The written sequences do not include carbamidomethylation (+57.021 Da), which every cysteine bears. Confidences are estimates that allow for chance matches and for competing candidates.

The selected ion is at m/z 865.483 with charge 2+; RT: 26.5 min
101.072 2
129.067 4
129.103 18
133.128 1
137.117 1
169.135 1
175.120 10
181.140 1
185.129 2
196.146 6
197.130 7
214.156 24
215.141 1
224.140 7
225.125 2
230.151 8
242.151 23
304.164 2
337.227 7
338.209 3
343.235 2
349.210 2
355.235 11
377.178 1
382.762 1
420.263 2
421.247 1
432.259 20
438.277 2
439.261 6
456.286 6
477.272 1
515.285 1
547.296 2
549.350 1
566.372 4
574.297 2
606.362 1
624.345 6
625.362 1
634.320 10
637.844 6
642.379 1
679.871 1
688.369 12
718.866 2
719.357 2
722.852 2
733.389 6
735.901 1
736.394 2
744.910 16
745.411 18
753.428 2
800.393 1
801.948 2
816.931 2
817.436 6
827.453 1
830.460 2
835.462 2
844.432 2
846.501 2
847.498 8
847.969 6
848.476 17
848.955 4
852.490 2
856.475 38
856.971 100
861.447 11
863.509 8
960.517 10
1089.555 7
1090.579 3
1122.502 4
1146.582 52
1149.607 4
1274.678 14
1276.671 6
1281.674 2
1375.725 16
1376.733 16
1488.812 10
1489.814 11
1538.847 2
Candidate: QILTKGEVQVSDKER
Match confidence: 99%
PTMs: none
Elemental formula: C73H128N22O26
Monoisotopic mass: 1728.9370 Da
Matched intensity: 78%
Protein match: Ribosome maturation protein SBDS (SBDS, Q9Y3A5)
Peak annotations: 101.072 (a1); 175.120 (y1); 197.130 (internal LT-H2O); 214.156 (a2); 215.141 (internal LT); 224.140 (b2-H2O); 225.125 (b2-NH3); 230.151 (internal TK); 242.151 (b2); 304.164 (y2); 337.227 (b3-H2O); 338.209 (b3-NH3); 343.235 (internal LTK); 355.235 (b3); 432.259 (y3); 438.277 (b4-H2O); 439.261 (b4-NH3); 456.286 (b4); 566.372 (b5-H2O); 634.320 (y5); 637.844 (y11++); 688.369 (y12++); 733.389 (y6); 735.901 (y13-H2O++); 736.394 (y13-NH3++); 744.910 (y13++); 745.411 (y13++ M+1); 852.490 (b8-NH3); 856.475 (prec-H2O++); 856.971 (prec-NH3++); 861.447 (y7); 960.517 (y8); 1089.555 (y9); 1146.582 (y10); 1274.678 (y11); 1281.674 (b12-NH3); 1375.725 (y12); 1376.733 (y12 M+1); 1488.812 (y13); 1489.814 (y13 M+1)

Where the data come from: The sample comes from Homo sapiens. Conditions of this sample: extract: whole proteome; method: triplex SILAC (light/medium/heavy), basic reversed-phase fractionation, Q Exactive; silac mix: light DMSO, medium lenalidomide 1 uM, heavy lenalidomide 10 uM; fraction: 16. Proteins were cut into peptides with trypsin. Which fragmentation method? HCD.